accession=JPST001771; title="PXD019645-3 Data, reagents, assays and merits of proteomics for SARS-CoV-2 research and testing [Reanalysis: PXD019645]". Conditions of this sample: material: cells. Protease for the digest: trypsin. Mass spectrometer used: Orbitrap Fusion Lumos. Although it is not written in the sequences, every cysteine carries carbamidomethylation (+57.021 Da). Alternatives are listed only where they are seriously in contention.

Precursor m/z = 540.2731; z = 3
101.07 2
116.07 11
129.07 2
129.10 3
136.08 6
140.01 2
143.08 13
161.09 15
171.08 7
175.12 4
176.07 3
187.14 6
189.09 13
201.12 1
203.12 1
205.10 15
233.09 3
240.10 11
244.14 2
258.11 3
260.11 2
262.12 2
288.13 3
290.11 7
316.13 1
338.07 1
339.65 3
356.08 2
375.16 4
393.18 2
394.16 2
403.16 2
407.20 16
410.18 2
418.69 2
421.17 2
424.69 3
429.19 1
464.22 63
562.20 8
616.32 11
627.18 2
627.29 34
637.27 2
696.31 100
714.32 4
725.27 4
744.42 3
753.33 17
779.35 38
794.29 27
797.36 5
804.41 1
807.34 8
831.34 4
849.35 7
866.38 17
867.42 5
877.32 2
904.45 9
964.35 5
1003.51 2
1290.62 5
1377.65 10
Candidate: GAISSEAVCKPLCAR
Confidence in the match: 0.90
PTMs: only the fixed ones; Elemental formula: C66H115N21O22S2; Calculated monoisotopic mass: 1617.7967 Da; Cleavages seen: 8 of 14; Stretches of unproven order: G1-A2, S5-A7, P11-A14
Fragment matches: y5 (616.32); y12 (1377.65); y7 (904.45); y11 (1290.62); y1 (175.12); y6 (744.42); a2 (101.07); b2 (129.07); y8 (1003.51)